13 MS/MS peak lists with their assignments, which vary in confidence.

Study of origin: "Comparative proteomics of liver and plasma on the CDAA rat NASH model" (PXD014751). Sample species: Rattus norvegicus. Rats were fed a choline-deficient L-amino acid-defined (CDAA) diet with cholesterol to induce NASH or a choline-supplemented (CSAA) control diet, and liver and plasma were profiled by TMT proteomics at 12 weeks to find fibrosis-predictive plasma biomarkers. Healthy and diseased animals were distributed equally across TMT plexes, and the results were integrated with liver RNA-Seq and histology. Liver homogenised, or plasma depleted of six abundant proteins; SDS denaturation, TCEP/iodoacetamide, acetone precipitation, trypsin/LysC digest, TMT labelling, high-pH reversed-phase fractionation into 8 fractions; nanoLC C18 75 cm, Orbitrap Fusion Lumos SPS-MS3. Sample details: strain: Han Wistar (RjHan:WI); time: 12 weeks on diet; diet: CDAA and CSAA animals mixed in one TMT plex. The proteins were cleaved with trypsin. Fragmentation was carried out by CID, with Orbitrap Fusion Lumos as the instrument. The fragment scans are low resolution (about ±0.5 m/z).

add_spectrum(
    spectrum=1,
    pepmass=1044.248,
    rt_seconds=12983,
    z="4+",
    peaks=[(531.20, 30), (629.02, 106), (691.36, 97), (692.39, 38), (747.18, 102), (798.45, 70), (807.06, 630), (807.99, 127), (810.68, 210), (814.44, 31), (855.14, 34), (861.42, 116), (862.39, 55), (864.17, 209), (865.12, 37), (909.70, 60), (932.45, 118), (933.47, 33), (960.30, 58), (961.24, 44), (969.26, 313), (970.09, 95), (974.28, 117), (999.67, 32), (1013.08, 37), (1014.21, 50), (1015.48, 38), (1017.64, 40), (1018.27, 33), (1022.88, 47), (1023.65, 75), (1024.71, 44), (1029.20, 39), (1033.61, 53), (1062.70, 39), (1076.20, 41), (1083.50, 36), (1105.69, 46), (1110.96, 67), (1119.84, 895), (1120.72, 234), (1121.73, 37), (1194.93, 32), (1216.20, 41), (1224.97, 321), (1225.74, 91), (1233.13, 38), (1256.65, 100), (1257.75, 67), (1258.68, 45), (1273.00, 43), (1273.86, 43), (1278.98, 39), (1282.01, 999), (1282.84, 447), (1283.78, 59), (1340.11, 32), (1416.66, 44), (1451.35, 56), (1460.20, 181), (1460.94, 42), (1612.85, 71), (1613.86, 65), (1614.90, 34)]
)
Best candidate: (+229.16)-GLVPLHWADDDGNPTEQYPLNPN(+0.98)GSPGGIAGIC(+57.02)SPDGR
Confidence in the match: likely, 70%
Precursor neutral mass: 4172.963 Da
Annotation: 531.20 is y5, 691.36 is y6, 861.42 is y8, 932.45 is y9, 1256.65 is y13, 629.02 is y13++, 807.06 is y17++, 864.17 is y18++, 969.26 is y20++, 810.68 is b13++, 974.28 is b16++, 1119.84 is b18++, 1224.97 is b20++, 1282.01 is b21++, 692.39 is y6 M+1, 862.39 is y8 M+1, 933.47 is y9 M+1, 1257.75 is y13 M+1

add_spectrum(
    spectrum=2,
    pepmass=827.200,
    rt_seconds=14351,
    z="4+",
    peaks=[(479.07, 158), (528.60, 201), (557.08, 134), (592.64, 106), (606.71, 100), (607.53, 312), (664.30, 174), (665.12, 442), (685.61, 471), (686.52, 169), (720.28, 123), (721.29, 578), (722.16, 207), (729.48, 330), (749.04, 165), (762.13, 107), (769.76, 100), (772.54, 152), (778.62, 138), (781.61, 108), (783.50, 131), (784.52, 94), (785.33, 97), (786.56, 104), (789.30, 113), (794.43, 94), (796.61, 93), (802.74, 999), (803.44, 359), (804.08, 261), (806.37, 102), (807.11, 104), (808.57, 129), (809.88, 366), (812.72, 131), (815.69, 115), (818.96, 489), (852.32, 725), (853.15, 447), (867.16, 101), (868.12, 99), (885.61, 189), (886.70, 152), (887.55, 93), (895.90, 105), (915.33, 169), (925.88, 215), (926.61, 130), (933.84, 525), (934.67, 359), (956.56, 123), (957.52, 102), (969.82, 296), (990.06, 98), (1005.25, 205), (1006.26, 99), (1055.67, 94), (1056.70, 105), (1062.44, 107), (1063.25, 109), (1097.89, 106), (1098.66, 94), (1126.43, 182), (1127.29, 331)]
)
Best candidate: (+229.16)-LATVTGIAVGADAAYVFEDPFNIHDLK(+229.16)
Confidence in the match: very likely, 90%
Modified residues: a TMT 6/10/11-plex tag on the N-terminus and a TMT 6/10/11-plex tag on K27 | Formula: C147[13C]8H239N33[15N]2O44 | Theoretical neutral mass: 3304.7749 Da | Matched intensity: 30% | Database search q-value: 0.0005 | Precursor neutral mass: 3304.771 Da | Peptide ends: one end was not made by the enzyme
Annotation: 933.84 is y13++, 1097.89 is y17++, 772.54 is b6, 885.61 is b7, 956.56 is b8, 1055.67 is b9, 685.61 is b13++, 721.29 is b14++, 802.74 is b15++, 852.32 is b16++, 990.06 is b18++

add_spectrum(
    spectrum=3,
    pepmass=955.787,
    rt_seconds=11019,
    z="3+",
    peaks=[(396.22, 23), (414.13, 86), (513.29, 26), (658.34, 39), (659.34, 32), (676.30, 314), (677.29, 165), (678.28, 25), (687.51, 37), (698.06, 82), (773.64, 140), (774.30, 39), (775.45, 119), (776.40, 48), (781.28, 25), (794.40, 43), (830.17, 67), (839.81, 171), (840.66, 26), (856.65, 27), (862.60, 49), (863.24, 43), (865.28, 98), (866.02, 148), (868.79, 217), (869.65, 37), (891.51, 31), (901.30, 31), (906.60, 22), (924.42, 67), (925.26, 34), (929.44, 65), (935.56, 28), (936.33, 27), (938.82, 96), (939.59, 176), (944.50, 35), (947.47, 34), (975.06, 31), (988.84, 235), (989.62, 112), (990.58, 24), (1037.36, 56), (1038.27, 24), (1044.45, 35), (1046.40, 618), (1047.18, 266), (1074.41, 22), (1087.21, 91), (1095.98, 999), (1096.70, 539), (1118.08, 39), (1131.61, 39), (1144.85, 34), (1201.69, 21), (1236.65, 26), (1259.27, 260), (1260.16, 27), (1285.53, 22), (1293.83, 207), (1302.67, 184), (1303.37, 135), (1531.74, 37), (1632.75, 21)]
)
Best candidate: (+229.16)-ETEYNVRDHGDLAFVDVPNDSPF
Confidence in the match: very likely, 90%
Modified residues: a TMT 6/10/11-plex tag on the N-terminus | Formula: C124[13C]4H186N31[15N]O43 | Theoretical neutral mass: 2864.3456 Da | Matched intensity: 51% | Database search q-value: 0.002 | Precursor neutral mass: 2864.339 Da | Peptide ends: one end was not made by the enzyme
Annotation: 676.30 is y6, 775.45 is y7, 1236.65 is b8, 687.51 is b9++, 773.64 is b11++, 830.17 is b12++, 865.28 is b13++, 938.82 is b14++, 988.84 is b15++, 1046.40 is b16++, 698.06 is b16+++, 1095.98 is b17++, 839.81 is b20+++, 868.79 is b21+++, 658.34 is y6-H2O, 947.47 is b6-H2O, 677.29 is y6 M+1, 776.40 is y7 M+1

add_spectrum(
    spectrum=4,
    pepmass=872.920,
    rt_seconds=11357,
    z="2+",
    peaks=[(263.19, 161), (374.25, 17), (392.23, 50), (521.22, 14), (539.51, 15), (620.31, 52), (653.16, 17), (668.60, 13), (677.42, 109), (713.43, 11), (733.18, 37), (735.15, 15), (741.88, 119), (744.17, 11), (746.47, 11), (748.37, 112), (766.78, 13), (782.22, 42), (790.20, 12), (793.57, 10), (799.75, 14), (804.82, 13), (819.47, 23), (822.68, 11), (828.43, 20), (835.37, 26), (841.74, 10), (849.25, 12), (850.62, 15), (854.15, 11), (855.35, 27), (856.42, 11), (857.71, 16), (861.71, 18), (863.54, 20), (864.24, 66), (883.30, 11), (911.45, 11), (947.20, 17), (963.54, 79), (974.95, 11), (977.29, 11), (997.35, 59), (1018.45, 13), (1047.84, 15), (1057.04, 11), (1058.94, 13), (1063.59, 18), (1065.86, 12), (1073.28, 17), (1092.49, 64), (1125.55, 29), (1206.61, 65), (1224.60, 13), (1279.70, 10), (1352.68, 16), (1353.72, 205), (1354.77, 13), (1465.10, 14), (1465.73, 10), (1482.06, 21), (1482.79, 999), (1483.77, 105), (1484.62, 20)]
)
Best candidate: (+229.16)-YQVQSQENFEPF
Confidence in the match: near certain, 99%
Modified residues: a TMT 6/10/11-plex tag on the N-terminus | Formula: C77[13C]4H114N17[15N]O25 | Theoretical neutral mass: 1743.8307 Da | Matched intensity: 66% | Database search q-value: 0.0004 | Precursor neutral mass: 1743.825 Da | Peptide ends: one end was not made by the enzyme
Annotation: 263.19 is y2, 392.23 is y3, 782.22 is y6, 997.35 is y8, 1125.55 is y9, 620.31 is b3, 748.37 is b4, 835.37 is b5, 963.54 is b6, 1092.49 is b7, 1353.72 is b9, 1482.79 is b10, 1354.77 is b9 M+1, 1483.77 is b10 M+1

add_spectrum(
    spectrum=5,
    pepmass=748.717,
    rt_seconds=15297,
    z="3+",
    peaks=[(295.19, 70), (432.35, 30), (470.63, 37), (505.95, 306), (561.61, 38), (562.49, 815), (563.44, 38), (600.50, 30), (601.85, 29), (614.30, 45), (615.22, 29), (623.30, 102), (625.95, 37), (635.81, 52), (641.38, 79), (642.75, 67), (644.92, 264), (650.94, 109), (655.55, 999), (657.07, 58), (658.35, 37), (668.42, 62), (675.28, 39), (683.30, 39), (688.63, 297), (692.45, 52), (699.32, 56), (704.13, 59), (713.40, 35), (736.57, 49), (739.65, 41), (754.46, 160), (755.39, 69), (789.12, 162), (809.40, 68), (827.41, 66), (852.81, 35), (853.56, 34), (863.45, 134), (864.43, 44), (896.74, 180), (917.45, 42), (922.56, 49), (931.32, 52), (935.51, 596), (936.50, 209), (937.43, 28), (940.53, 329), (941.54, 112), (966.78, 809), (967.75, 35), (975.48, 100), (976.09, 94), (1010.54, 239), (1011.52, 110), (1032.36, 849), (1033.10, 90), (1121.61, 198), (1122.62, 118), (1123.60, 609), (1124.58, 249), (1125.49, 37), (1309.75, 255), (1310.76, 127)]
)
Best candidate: (+229.16)-EFVEEFIWPAVQSSALY
Confidence in the match: very likely, 90%
Modified residues: a TMT 6/10/11-plex tag on the N-terminus | Formula: C105[13C]4H155N20[15N]O30 | Theoretical neutral mass: 2243.1353 Da | Matched intensity: 72% | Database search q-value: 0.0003 | Precursor neutral mass: 2243.129 Da | Peptide ends: one end was not made by the enzyme
Annotation: 295.19 is y2, 668.42 is y6, 935.51 is y9, 1121.61 is y10, 863.45 is b5, 1010.54 is b6, 505.95 is b6++, 1123.60 is b7, 562.49 is b7++, 1309.75 is b8, 655.55 is b8++, 704.13 is b9++, 739.65 is b10++, 789.12 is b11++, 896.74 is b13++, 975.48 is b15++, 1032.36 is b16++, 917.45 is y9-H2O, 966.78 is b15-H2O++, 864.43 is b5 M+1, 936.50 is y9 M+1, 1011.52 is b6 M+1, 1122.62 is y10 M+1, 1124.58 is b7 M+1, 1310.76 is b8 M+1

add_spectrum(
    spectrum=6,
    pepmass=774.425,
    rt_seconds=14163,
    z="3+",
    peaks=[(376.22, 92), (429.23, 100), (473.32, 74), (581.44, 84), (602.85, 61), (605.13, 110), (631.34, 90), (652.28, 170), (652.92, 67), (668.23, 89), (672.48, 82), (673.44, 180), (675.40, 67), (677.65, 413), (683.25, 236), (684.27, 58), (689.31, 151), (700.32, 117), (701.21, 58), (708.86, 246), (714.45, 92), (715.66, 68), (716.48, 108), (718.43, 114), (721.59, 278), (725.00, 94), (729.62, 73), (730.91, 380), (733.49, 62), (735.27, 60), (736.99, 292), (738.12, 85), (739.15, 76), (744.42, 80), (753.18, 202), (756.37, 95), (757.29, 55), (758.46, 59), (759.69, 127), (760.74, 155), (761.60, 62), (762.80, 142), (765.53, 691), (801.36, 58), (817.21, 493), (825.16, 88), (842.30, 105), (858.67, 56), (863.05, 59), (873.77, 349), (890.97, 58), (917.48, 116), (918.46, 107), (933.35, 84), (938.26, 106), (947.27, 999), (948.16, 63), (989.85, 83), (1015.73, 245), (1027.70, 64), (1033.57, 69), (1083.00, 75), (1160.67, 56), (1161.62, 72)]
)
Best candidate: (+229.16)-LFDELVVDK(+229.16)DLFHC(+57.02)L
Confidence in the match: very likely, 95%
Modified residues: a TMT 6/10/11-plex tag on the N-terminus, a TMT 6/10/11-plex tag on K9 and carbamidomethylation on C14 | Formula: C102[13C]8H171N21[15N]2O29S | Theoretical neutral mass: 2320.2543 Da | Matched intensity: 38% | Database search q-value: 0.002 | Precursor neutral mass: 2320.253 Da | Peptide ends: one end was not made by the enzyme
Annotation: 429.23 is y3, 689.31 is y5, 1161.62 is y7, 581.44 is y7++, 1160.67 is b8, 759.69 is b9++, 817.21 is b10++, 873.77 is b11++, 947.27 is b12++, 1015.73 is b13++, 677.65 is b13+++, 730.91 is b14+++, 938.26 is b12-H2O++

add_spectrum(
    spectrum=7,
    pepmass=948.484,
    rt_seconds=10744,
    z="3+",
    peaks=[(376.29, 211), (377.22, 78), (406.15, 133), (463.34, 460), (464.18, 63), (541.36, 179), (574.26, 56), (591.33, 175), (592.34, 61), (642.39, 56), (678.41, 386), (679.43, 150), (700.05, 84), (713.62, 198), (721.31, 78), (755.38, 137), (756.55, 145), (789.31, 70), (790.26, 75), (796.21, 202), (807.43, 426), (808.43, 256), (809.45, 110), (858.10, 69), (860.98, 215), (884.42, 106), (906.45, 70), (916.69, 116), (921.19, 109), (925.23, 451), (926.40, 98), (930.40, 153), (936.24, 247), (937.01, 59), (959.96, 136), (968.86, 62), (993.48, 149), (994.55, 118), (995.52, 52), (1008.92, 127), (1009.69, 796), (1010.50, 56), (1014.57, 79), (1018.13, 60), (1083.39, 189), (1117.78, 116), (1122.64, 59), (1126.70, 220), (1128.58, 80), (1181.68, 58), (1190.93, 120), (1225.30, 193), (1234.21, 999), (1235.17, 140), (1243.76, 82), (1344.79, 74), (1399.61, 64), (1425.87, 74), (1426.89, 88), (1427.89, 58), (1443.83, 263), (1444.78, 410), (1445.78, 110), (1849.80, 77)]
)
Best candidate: (+229.16)-VLVTIEEDDTVM(+15.99)EESVESQSK(+229.16) as its M+2 isotope
Confidence in the match: near certain, 99%
Modified residues: a TMT 6/10/11-plex tag on the N-terminus, oxidation on M12 and a TMT 6/10/11-plex tag on K21 | Formula: C114[13C]8H203N25[15N]2O47S | Theoretical neutral mass: 2840.4254 Da | Matched intensity: 46% | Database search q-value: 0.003 | Precursor neutral mass: 2842.430 Da (M+2 peak)
Annotation: 376.29 is y1, 463.34 is y2, 591.33 is y3, 678.41 is y4, 807.43 is y5, 993.48 is y7, 1122.64 is y8, 700.05 is y10++, 541.36 is b3, 642.39 is b4, 755.38 is b5, 884.42 is b6, 1128.58 is b8, 1243.76 is b9, 1344.79 is b10, 1443.83 is b11, 796.21 is b12++, 925.23 is b14++, 1018.13 is b16++, 574.26 is y3-NH3, 1425.87 is b11-H2O, 713.62 is b11-H2O++, 1008.92 is b16-H2O++, 377.22 is y1 M+1, 464.18 is y2 M+1, 592.34 is y3 M+1, 679.43 is y4 M+1, 808.43 is y5 M+1, 994.55 is y7 M+1

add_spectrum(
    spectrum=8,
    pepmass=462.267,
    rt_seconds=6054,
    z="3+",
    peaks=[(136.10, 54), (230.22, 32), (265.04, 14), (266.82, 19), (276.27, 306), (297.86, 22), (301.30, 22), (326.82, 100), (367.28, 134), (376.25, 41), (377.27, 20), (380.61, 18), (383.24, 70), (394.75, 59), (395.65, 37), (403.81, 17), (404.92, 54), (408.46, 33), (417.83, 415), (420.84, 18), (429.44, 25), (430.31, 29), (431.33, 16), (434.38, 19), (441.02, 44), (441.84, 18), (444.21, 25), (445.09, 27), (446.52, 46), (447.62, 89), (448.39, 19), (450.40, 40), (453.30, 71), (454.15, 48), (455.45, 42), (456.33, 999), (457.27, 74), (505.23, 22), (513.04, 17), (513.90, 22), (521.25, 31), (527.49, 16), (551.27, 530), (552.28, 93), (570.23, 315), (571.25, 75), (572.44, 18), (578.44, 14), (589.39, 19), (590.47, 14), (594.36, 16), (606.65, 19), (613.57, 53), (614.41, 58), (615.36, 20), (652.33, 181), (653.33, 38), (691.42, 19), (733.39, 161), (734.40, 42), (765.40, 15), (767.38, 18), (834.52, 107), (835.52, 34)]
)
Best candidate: (+229.16)-LNIYTPAHAR
Confidence in the match: near certain, 99%
Modified residues: a TMT 6/10/11-plex tag on the N-terminus | Formula: C60[13C]4H102N17[15N]O16 | Theoretical neutral mass: 1383.7826 Da | Matched intensity: 70% | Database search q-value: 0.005 | Precursor neutral mass: 1383.779 Da | Peptide ends: one end was not made by the enzyme
Annotation: 383.24 is y3, 551.27 is y5, 276.27 is y5++, 652.33 is y6, 326.82 is y6++, 733.39 is b4, 367.28 is b4++, 834.52 is b5, 417.83 is b5++, 570.23 is b8++ or b3, 456.33 is precursor-H2O+++, 136.10 is immonium Y, 552.28 is y5 M+1, 653.33 is y6 M+1, 734.40 is b4 M+1, 835.52 is b5 M+1

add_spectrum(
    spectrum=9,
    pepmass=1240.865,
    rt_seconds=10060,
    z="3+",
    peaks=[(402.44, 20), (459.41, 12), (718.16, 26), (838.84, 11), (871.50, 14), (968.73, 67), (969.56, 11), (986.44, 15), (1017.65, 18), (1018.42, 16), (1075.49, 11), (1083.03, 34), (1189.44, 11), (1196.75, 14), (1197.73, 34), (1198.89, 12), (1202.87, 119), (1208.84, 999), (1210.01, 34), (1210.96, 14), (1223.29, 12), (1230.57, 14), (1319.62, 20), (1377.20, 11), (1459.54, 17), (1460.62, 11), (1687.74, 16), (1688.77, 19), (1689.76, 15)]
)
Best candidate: (+229.16)-GATPAEDDEDNDIDLFGS(+79.97)DEEEEDK(+229.16)EAAR
Confidence in the match: likely, 75%
Precursor neutral mass: 3719.573 Da
Annotation: 718.16 is y10++, 871.50 is b7, 1230.57 is b10, 1687.74 is b14, 968.73 is y15-H3PO4++, 1688.77 is b14 M+1

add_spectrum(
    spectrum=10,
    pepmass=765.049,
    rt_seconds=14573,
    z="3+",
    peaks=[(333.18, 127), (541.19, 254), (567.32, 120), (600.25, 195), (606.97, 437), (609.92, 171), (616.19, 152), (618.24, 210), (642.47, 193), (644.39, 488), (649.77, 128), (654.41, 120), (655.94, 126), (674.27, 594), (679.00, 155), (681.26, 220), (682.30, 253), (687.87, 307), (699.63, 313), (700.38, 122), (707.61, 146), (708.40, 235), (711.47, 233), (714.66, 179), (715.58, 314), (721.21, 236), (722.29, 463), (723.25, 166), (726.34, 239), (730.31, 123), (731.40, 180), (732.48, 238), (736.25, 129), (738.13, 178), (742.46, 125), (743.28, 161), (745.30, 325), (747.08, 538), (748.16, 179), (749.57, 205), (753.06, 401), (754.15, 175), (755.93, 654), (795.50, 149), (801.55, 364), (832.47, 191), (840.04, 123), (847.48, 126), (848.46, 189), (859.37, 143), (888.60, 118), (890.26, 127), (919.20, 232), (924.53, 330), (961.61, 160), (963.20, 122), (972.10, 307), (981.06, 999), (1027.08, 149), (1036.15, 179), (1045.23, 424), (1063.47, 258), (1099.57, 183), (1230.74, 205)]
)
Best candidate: (+229.16)-VLQEDDTSLGSSSADLLQW
Confidence in the match: very likely, 90%
Modified residues: a TMT 6/10/11-plex tag on the N-terminus | Formula: C96[13C]4H158N23[15N]O37 | Theoretical neutral mass: 2292.1324 Da | Matched intensity: 41% | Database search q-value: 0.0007 | Precursor neutral mass: 2292.125 Da | Peptide ends: one end was not made by the enzyme
Annotation: 333.18 is y2, 674.27 is y5, 745.30 is y6, 832.47 is y7, 1063.47 is y10, 644.39 is b10++, 687.87 is b11++, 731.40 is b12++, 924.53 is b16++, 981.06 is b17++, 1045.23 is b18++, 682.30 is b4-NH3, 606.97 is b9-H2O++, 679.00 is b11-H2O++, 722.29 is b12-H2O++, 801.55 is b14-H2O++, 972.10 is b17-H2O++, 1036.15 is b18-H2O++

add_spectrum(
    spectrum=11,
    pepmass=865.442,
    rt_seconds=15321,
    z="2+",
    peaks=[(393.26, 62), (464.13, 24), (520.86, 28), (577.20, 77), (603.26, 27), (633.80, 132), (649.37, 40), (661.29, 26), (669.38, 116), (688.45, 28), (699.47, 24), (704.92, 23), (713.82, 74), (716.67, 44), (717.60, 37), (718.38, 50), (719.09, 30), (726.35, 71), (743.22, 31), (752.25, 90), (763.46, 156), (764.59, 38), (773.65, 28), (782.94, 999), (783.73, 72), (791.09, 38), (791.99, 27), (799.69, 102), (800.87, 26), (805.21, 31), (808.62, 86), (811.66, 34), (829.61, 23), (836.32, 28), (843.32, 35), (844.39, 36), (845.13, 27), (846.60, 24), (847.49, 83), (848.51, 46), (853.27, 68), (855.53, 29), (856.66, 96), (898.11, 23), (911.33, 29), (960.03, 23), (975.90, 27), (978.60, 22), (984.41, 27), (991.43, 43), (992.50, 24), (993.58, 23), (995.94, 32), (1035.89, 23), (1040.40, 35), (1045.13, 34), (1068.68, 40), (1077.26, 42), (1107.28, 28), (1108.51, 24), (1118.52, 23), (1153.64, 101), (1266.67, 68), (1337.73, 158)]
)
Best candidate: (+229.16)-YPDFGC(+57.02)ALLANLF
Confidence in the match: very likely, 90%
Modified residues: a TMT 6/10/11-plex tag on the N-terminus and carbamidomethylation on C6 | Formula: C79[13C]4H121N16[15N]O21S | Theoretical neutral mass: 1728.8748 Da | Matched intensity: 13% | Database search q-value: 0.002 | Precursor neutral mass: 1728.869 Da | Peptide ends: one end was not made by the enzyme
Annotation: 978.60 is y9, 752.25 is b4, 1153.64 is b8, 1266.67 is b9, 1337.73 is y12 or b10, 856.66 is precursor-H2O++

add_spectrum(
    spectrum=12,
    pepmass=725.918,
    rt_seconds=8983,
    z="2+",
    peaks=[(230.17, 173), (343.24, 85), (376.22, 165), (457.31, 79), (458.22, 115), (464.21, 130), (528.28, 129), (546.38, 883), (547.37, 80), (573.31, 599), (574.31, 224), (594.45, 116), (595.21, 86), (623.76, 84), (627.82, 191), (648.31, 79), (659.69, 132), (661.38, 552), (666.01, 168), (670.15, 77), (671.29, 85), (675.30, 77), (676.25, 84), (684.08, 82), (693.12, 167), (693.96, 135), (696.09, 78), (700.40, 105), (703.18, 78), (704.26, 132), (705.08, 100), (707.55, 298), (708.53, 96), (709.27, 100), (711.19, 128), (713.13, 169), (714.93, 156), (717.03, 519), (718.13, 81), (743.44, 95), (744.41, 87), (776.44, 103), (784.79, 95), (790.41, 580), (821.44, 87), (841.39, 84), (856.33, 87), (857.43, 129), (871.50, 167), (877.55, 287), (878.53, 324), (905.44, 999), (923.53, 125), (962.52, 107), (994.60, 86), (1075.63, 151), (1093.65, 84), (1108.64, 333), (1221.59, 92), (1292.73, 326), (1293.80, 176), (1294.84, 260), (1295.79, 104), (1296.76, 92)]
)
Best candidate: (+229.16)-INAFDDGLK(+229.16)
Confidence in the match: near certain, 99%
Modified residues: a TMT 6/10/11-plex tag on the N-terminus and a TMT 6/10/11-plex tag on K9 | Formula: C60[13C]8H109N13[15N]2O19 | Theoretical neutral mass: 1449.8233 Da | Matched intensity: 43% | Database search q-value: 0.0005 | Precursor neutral mass: 1449.821 Da | Peptide ends: one end was not made by the enzyme
Annotation: 376.22 is y1, 546.38 is y3, 661.38 is y4, 776.44 is y5, 923.53 is y6, 994.60 is y7, 1108.64 is y8, 343.24 is b1, 457.31 is b2, 528.28 is b3, 675.30 is b4, 790.41 is b5, 905.44 is b6, 962.52 is b7, 1075.63 is b8, 717.03 is precursor-H2O++, 547.37 is y3 M+1

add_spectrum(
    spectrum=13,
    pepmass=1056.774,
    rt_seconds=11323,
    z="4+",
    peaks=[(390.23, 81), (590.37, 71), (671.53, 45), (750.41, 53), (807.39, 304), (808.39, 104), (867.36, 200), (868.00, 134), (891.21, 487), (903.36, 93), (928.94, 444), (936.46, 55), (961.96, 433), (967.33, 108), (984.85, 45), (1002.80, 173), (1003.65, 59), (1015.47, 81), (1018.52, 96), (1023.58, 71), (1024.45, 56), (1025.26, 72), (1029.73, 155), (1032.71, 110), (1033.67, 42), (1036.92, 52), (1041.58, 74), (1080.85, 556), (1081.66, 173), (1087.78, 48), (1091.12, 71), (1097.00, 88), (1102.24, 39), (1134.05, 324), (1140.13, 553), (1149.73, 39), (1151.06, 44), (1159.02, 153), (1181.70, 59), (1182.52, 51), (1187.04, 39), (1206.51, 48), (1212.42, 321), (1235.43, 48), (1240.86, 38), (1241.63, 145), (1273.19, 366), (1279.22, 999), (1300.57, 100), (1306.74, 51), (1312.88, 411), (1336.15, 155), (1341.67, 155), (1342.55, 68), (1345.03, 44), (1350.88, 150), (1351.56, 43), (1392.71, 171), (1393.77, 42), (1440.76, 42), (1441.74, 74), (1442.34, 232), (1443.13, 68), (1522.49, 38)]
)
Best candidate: (+229.16)-HPPELFVDALEQQ(+0.98)AQARPDQVALVC(+57.02)TGSEGC(+57.02)SITNR
Confidence in the match: long shot, 30%
Other contenders: (+229.16)-HPPELFVDALEQ(+0.98)QAQARPDQVALVC(+57.02)TGSEGC(+57.02)SITNR, long shot, 25%; (+229.16)-HPPELFVDALEQQAQARPDQVALVC(+57.02)TGSEGC(+57.02)SITNR as its M+1 isotope, long shot, 20%; (+229.16)-HPPELFVDALEQQAQ(+0.98)ARPDQVALVC(+57.02)TGSEGC(+57.02)SITNR, long shot, 10%
Precursor neutral mass: 4223.067 Da
Annotation, taking the likeliest candidate: 390.23 is y3, 590.37 is y5, 750.41 is y6, 807.39 is y7, 936.46 is y8, 1023.58 is y9, 1080.85 is y10, 1181.70 is y11, 1341.67 is y12, 671.53 is y12++, 1440.76 is y13, 1032.71 is y19++, 903.36 is b14++, 1187.04 is b19++, 1300.57 is b21++, 1336.15 is b22++, 891.21 is b22+++, 1392.71 is b23++, 928.94 is b23+++, 1442.34 is b24++, 961.96 is b24+++, 1097.00 is b28+++, 1140.13 is b29+++, 1159.02 is b30+++, 1212.42 is b31+++, 1241.63 is b32+++, 1279.22 is b33+++, 1312.88 is b34+++, 1350.88 is b35+++, 1015.47 is b25+++ or y28-NH3+++, 808.39 is y7 M+1, 1024.45 is y9 M+1, 1081.66 is y10 M+1, 1182.52 is y11 M+1, 1342.55 is y12 M+1